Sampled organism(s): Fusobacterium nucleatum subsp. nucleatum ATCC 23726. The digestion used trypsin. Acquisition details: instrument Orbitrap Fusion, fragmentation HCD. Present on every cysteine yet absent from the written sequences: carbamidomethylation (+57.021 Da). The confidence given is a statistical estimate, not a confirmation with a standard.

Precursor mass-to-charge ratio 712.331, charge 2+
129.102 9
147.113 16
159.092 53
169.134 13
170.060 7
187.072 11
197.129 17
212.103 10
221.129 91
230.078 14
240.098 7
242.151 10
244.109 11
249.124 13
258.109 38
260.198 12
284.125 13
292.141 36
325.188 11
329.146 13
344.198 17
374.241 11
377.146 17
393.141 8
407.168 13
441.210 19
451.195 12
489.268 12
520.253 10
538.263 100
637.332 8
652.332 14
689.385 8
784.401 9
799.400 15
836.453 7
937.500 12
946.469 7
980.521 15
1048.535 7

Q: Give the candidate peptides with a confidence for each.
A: TFNDFFYDNLK (very high)

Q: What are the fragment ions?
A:
y1-H2O	129.102
y1	147.113
a2	221.129
b2	249.124
y2	260.198
y3	374.241
FND internal	377.146
YDN internal	393.141
y4	489.268
y5	652.332
y6	799.400
y7	946.469

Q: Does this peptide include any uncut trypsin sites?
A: None present.

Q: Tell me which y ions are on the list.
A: y1, y2, y3, y4, y5, y6 and y7.